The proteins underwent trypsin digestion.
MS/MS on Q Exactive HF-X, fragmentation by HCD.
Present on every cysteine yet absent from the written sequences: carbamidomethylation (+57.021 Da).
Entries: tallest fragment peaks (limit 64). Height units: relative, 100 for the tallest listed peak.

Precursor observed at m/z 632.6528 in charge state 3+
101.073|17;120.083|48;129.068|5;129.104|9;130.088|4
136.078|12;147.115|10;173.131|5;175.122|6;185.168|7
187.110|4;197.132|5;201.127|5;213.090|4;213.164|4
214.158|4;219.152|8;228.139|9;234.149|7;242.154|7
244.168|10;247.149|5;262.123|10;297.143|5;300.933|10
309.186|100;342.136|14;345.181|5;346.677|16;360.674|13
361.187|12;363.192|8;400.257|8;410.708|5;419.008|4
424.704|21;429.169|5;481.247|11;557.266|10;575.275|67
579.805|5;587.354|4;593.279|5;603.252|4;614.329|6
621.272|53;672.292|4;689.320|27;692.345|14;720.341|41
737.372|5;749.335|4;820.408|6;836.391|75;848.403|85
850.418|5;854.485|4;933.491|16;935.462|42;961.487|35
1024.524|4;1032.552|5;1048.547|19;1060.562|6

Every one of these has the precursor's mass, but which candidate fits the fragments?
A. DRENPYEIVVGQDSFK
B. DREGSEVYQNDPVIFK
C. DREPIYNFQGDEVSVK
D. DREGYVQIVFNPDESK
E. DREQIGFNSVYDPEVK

Best fit: D
Matched b and y ions by option: 1 for A, 1 for B, 1 for C, 16 for D and 1 for E.

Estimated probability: 0.99
Identified fragments: y1 = 147.115, y2 = 234.149, y3 = 363.192, y5 = 575.275, y6 = 689.320, y7 = 836.391, y8 = 935.462, y9 = 1048.547, b5 = 621.272, b6 = 720.341, b6^2 = 360.674, b7 = 848.403, b7^2 = 424.704, b8 = 961.487, b8^2 = 481.247, b9 = 1060.562, y1-H2O = 129.104, y1-NH3 = 130.088, y3-H2O = 345.181, y5-H2O = 557.266, y6-NH3 = 672.292, y10-H2O^2 = 579.805, a5 = 593.279, a6 = 692.345, a7 = 820.408, a8 = 933.491, internal IV-CO = 185.168, internal PD = 213.090, internal IV = 213.164, internal QI-CO = 214.158, internal VF-CO = 219.152, internal VQ = 228.139, internal QI = 242.154, internal VF = 247.149, internal FN = 262.123, internal PDE = 342.136, internal PDES = 429.169, immonium Q = 101.073, immonium F = 120.083, immonium Y = 136.078